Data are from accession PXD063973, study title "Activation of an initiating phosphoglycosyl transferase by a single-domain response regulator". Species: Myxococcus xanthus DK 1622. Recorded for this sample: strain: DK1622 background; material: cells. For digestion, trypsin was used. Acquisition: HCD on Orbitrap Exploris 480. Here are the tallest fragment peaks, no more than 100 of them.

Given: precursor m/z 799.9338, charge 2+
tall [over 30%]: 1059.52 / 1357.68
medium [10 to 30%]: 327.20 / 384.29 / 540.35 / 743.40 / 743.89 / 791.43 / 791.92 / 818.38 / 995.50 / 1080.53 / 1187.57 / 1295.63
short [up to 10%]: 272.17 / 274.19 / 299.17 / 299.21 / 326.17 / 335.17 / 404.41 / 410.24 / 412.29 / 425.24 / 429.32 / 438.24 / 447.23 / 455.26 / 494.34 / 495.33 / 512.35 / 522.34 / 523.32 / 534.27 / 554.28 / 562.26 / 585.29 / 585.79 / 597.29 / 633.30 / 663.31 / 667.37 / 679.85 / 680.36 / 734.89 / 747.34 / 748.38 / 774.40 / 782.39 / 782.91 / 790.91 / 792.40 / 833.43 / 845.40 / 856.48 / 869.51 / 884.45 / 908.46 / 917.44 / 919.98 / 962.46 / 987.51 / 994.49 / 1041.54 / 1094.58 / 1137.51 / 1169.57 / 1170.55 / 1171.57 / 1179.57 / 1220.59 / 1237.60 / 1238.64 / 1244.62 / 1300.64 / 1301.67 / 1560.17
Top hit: LKGIQPEGLEEMVR, near certain, 99%
Modified residues: none; Chemical formula: C69H119N19O22S; Calculated monoisotopic mass: 1597.8498 Da; Precursor error: +2.0 ppm; Explained intensity: 54%; Backbone bonds with an ion: 10 of 13; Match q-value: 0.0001; Protein: Heat shock protein 70 family protein (MXAN_5323, Q1D1K0); Residues: 765-778; Measured neutral mass: 1597.853 Da; Order not fixed by the main ion series: G8-L9, E11-M12, V13-R14
Marked peaks: y9 1059.52 | y12 1357.68 | y10 1187.57 | b5 540.35 | y13++ 743.40 | a4 384.29 | precursor-NH3++ 13C 791.92 | precursor-NH3++ 791.43 | y10-NH3 1170.55 | y7 833.43 | b5-NH3 523.32 | internal GIQ 299.17 | b3 299.21 | b4 412.29 | y4 534.27 | y5 663.31 | y11 1300.64 | y8 962.46 | y10-H2O++ 13C 585.79 | b5-H2O 522.34 | y10-H2O++ 585.29 | y10-H2O 1169.57 | a5 512.35 | y2 274.19